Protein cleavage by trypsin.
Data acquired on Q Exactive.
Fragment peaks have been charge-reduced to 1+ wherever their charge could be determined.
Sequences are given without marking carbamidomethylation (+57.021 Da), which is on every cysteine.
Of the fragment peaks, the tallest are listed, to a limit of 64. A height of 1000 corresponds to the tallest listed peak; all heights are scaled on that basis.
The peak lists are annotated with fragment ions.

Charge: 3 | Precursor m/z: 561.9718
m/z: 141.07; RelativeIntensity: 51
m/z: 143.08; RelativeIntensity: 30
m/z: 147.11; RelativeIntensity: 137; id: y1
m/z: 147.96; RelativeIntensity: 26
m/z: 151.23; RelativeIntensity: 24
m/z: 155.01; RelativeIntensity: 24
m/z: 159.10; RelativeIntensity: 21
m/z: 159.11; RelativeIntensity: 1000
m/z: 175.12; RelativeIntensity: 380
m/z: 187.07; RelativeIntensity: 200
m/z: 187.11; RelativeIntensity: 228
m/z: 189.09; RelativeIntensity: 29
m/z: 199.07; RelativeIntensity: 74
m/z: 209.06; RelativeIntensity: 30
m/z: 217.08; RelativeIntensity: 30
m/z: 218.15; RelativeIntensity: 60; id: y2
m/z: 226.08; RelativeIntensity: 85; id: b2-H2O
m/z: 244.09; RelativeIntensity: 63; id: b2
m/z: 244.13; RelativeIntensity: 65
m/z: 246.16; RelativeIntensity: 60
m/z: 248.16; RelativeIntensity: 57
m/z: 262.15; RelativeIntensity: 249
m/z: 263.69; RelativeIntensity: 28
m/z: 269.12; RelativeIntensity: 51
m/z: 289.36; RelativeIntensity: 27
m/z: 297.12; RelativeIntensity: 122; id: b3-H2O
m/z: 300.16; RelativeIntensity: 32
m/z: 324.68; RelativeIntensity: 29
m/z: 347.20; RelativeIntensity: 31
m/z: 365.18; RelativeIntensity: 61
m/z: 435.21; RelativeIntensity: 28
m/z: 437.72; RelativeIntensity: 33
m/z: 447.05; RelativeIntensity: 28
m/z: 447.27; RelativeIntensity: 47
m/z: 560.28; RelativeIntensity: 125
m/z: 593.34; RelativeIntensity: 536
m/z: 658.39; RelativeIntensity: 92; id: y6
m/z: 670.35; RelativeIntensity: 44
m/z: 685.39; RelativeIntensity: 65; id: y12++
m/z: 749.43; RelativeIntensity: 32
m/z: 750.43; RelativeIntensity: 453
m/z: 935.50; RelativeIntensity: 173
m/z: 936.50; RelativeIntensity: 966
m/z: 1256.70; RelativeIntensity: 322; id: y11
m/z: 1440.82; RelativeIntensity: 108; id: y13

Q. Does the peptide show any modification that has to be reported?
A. No, none to report.

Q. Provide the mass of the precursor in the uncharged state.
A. It is 1682.894 Da, since (m/z − 1.00728) × 3 gives that value.

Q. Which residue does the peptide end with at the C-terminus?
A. It is lysine (K).

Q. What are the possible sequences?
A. {"ENAIAREEIAQQLAK": "99%"}

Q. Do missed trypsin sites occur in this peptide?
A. The chain stayed uncut after R6, which makes 1.

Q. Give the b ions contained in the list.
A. b2.

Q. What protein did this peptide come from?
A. RNA polymerase-associated protein RTF1 homolog (rtfo-1, G5EBY0), residues 111 to 125.